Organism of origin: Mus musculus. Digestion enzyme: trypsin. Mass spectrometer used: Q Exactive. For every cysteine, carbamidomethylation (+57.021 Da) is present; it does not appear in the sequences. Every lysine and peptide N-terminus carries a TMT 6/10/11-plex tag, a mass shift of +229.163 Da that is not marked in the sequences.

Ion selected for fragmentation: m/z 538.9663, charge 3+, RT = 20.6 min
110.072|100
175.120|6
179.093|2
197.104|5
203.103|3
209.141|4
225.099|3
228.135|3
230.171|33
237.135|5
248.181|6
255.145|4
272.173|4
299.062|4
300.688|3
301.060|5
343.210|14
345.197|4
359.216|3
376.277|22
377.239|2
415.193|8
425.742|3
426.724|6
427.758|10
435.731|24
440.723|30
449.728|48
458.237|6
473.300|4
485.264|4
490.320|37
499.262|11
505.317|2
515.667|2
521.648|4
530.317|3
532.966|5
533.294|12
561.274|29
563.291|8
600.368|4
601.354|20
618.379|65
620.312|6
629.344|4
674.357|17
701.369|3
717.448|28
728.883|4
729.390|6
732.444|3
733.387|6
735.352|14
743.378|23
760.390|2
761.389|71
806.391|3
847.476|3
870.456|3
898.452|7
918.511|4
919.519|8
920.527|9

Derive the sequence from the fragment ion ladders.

The neutral mass of the precursor (m/z 538.9663, 3+) is 1613.877 Da.

Reading the y ions from the C-terminus, with water plus a proton (19.018) as the start:
y1 376.277: +357.259 = K(+229.16)
y2 490.320: +114.043 = N
y3 618.379: +128.059 = Q
y4 717.448: +99.069 = V
Going from the last y ion to the whole peptide (MH+): 897.44 = a stretch that the mass alone does not identify

The b series is read from the N-terminus and starts from a proton (1.007):
b1 359.216: +358.209 = E with the terminal +229.16
b3 561.274: +202.058 = a mass that would fit A + M, or D + S
b4 674.357: +113.083 = L/I
b5 761.389: +87.032 = S
b6 898.452: +137.063 = H

Result: E<202.058>LSHVQNK, incomplete where a mass is shown. Mass does not tell L from I, so L stands for either.

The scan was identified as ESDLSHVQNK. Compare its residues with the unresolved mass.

SD accounts for the 202.058 gap (calc. 202.059).
Total: 1613.878 Da calculated, 1613.877 Da from the precursor.

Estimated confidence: 99%
Peak labels: immonium H = 110.07, internal SH-CO = 197.10, internal HV-CO = 209.14, internal SH = 225.10, internal VQ = 228.14, intact tag = 230.17, internal HV = 237.14, b1 = 359.22, y1 = 376.28, y5++ = 427.76, b6-H2O++ = 440.72, b6++ = 449.73, y2 = 490.32, b7++ = 499.26, parent-H2O+++ = 532.97, parent-NH3+++ = 533.29, b3 = 561.27, b8++ = 563.29, y3-H2O = 600.37, y3-NH3 = 601.35, y3 = 618.38, b9++ = 620.31, b4 = 674.36, y4 = 717.45, b5-H2O = 743.38, b5 = 761.39, a6 = 870.46, b6 = 898.45